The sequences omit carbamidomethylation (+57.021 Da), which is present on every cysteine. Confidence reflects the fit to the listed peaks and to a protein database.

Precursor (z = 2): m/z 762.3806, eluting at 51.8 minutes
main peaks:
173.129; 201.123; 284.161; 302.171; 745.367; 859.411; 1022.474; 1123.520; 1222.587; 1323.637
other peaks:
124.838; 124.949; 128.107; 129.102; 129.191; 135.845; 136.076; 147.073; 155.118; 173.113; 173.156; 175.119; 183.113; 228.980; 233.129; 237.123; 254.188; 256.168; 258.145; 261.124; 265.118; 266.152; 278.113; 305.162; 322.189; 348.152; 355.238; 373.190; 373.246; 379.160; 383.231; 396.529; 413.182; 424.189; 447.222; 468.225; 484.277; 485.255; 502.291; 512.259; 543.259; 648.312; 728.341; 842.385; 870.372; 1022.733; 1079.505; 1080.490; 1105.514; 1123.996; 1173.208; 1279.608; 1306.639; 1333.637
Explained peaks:
  173.129 a2
  1123.520 y8
  1323.637 y10
  201.123 b2
  745.367 y5
  1022.474 y7
  284.161 b3-H2O
  859.411 y6
  302.171 b3
  1222.587 y9
  383.231 b4-H2O
  175.119 y1
  237.123 TY-CO internal
  728.341 y5-NH3
  265.118 TY internal
  322.189 y2
  485.255 y3
  136.076 Imm-Y
  183.113 b2-H2O
  468.225 y3-NH3
  842.385 y6-NH3
  424.189 PYY internal
  502.291 b5
  484.277 b5-H2O
  278.113 YN internal
  379.160 TYN internal
  1105.514 y8-H2O
  233.129 PY-CO internal
  305.162 y2-NH3
  648.312 y4
  261.124 PY internal
Call: TVTVTYNPYYFR
P(correct): 99%
Mods: none | Molecular formula: C73H102N16O20 | Theoretical neutral mass: 1522.7456 Da | Bonds covered: 10 of 11 | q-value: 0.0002 | Order taken from the database: T1-V2

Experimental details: The sample: organism: Metallosphaera javensis; material: whole cells; treatment: none (host monoculture). Protease: trypsin. Spectra were acquired by HCD fragmentation; the instrument was Orbitrap Exploris 480.